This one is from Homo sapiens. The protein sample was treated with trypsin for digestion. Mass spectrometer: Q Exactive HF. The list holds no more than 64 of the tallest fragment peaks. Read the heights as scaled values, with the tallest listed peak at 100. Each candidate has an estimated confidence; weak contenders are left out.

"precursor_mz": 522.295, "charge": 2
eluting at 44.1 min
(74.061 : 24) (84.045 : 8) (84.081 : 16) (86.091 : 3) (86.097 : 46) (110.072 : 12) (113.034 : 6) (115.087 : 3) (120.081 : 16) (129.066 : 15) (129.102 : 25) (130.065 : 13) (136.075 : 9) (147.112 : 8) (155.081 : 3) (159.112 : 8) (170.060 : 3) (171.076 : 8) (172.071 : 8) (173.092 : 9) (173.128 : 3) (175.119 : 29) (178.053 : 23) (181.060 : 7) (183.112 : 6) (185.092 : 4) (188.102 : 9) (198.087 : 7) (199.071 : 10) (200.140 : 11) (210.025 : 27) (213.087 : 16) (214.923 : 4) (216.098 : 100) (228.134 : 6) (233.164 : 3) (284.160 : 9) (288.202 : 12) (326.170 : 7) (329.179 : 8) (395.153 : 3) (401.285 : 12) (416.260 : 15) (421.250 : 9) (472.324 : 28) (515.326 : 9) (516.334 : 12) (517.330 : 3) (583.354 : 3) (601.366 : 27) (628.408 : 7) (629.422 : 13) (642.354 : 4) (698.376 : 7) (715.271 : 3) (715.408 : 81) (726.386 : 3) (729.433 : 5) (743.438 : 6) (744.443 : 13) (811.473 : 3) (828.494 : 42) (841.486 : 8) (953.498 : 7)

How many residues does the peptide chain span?
Length: 9 residues.

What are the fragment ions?
175.119 (y1), 288.202 (y2), 401.285 (y3), 472.324 (y4), 601.366 (y5), 715.408 (y6), 828.494 (y7), 216.098 (b2), 329.179 (b3), 583.354 (y5-H2O), 698.376 (y6-NH3), 811.473 (y7-NH3), 198.087 (b2-H2O), 199.071 (b2-NH3), 74.061 (a1), 188.102 (a2), 200.140 (internal NI-CO), 228.134 (internal NI), 84.045 (E-H2O immonium), 86.097 (L/I immonium)

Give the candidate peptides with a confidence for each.
TNINEALLR [99%]